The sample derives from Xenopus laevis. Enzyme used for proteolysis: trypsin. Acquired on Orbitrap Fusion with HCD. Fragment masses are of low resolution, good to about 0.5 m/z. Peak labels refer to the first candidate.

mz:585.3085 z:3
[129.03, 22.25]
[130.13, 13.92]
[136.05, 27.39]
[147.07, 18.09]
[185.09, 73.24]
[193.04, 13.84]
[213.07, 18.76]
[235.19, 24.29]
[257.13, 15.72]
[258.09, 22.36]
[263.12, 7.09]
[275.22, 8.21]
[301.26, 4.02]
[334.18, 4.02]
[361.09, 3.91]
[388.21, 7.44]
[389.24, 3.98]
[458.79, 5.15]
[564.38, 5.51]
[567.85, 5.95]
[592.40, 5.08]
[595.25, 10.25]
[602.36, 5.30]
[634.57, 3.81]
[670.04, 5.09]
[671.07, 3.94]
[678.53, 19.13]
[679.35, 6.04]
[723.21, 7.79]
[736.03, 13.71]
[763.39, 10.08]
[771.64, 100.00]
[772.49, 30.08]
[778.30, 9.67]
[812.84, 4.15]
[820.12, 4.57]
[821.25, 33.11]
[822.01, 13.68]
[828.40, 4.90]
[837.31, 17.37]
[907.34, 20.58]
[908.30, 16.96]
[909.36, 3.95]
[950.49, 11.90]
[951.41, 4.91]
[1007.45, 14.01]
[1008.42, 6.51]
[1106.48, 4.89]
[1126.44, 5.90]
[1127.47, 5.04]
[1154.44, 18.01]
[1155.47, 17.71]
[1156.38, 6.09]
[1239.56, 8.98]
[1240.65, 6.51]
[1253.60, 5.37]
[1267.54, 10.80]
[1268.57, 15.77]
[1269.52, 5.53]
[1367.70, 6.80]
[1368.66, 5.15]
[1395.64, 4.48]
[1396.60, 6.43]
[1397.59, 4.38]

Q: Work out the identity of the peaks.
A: [(129.03, "y1-H2O"), (136.05, "imm(Y)"), (147.07, "y1"), (185.09, "a2"), (213.07, "b2"), (257.13, "y2-H2O"), (258.09, "y2-NH3"), (275.22, "y2"), (388.21, "y3"), (592.40, "y5"), (678.53, "y11++"), (736.03, "y12++"), (771.64, "y13++"), (821.25, "y14++"), (1268.57, "y10"), (1269.52, "y10 13C")]

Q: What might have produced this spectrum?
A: IVADSIRDEYGFLQK
How sure: very high, 99%

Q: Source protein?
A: Dynamin-1-like protein (dnm1l.L, A0A8J1MGP2), residues 270 to 284; the same sequence is also encoded elsewhere (other genes: 3).

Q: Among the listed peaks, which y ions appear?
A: y1, y2, y3, y5, y10, y11, y12, y13 and y14.

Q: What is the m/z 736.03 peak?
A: What appears at m/z 736.03 is y12++, namely the last 12 residues (DSIRDEYGFLQK), charge 2+.